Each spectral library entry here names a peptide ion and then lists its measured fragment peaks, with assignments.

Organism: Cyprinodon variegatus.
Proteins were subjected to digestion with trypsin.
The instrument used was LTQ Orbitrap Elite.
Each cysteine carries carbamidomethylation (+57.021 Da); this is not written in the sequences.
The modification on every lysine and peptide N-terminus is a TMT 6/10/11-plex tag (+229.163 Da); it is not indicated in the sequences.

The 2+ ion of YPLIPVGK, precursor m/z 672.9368
<pre>
136.075   8% Imm-Y
172.582   6%
183.150   19%
186.153   5%
199.919   6%
211.144   17%
222.665   5%
228.746   5%
229.186   6%
230.170   100% whole tag
246.189   5%
248.181   16%
251.248   55%
253.242   88%
255.249   53%
255.261   38%
257.255   27%
257.268   16%
259.261   13%
259.274   20%
260.145   5%
288.209   4%
292.392   5%
298.270   5%
301.620   5%
365.238   26% a1
369.202   5%
376.276   7% y1
393.233   34% b1
429.089   16%
431.760   8%
433.298   20% y2
457.098   5%
461.915   6%
468.168   6%
474.302   7%
489.009   5%
490.287   9% b2
495.329   8%
499.401   6%
513.517   6%
516.217   5%
544.551   5%
561.544   6%
564.336   9%
575.374   9% a3
596.438   6%
603.369   13% b3
609.621   6%
629.419   67% y4
676.008   6%
716.453   8% b4
718.335   6%
735.301   6%
742.500   13% y5
761.167   7%
777.328   7%
814.120   7%
925.941   8%
952.631   11% y7
956.056   8%
970.538   8%
1231.098   10%
1257.203   10%
</pre>
Assignment confidence: 0.98